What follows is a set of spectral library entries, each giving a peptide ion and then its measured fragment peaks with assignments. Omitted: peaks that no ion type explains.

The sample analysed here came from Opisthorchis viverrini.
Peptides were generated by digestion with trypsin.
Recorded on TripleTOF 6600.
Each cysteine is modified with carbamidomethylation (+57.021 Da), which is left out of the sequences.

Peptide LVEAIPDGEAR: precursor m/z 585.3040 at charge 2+
185.167 <29> a2
213.154 <29> b2
229.114 <5> int. VE
322.653 <6> y6^2
342.210 <5> b3
385.243 <8> a4
413.240 <28> b4
432.221 <6> y4
526.312 <15> b5
644.298 <100> y6
757.376 <13> y7
828.405 <18> y8
924.444 <3> b9
939.432 <5> y9-H2O
957.474 <20> y9
1169.611 <33> prec
P(correct): 90%

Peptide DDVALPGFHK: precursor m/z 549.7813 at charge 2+
110.069 <3> immonium H
130.089 <3> y1-NH3
147.112 <7> y1
203.066 <11> a2
231.060 <16> b2
284.176 <12> y2
302.132 <8> a3
330.130 <60> b3
383.147 <5> b4-H2O
385.221 <3> y7^2
401.167 <70> b4
439.213 <9> int. PGFH
486.260 <14> a5
496.228 <3> b5-H2O
514.240 <11> b5
585.309 <100> y5
611.300 <3> b6
698.397 <53> y6
769.442 <55> y7
815.400 <4> b8
868.502 <15> y8
952.451 <5> b9
1098.554 <82> prec
P(correct): 99%